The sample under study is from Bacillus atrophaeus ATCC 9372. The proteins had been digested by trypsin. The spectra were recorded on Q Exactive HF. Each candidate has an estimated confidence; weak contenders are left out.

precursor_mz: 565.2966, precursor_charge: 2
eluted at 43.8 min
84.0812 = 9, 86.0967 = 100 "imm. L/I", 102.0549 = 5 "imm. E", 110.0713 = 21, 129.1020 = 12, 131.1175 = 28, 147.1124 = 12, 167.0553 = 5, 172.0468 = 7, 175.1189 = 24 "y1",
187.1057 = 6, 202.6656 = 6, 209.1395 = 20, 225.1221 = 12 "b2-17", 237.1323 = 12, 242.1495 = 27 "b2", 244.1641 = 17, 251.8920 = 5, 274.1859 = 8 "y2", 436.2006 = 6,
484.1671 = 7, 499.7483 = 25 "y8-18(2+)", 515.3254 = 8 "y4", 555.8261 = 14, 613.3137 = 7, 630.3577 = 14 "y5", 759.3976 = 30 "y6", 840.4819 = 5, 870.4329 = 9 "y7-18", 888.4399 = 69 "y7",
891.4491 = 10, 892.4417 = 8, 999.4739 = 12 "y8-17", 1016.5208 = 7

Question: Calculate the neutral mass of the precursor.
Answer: It comes to 1128.579 Da, via (m/z − 1.00728) × 2.

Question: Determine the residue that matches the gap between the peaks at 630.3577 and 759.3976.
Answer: Delta = 129.0399; match: glutamate (E) (residue mass 129.0426).

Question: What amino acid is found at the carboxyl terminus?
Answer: Arginine, written R.

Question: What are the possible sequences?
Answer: {"IQEEDQIVR": "confident"}

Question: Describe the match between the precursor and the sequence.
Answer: The m/z should be 565.2960 in theory, so the error is +1.0 ppm.

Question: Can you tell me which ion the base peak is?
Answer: Assignment for m/z 86.0967: imm. L/I, i.e. the immonium ion of leucine or isoleucine.

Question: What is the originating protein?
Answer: Lyase/dioxygenase (BATR1942_08475, A0ABM5LXH4), residues 177 to 185.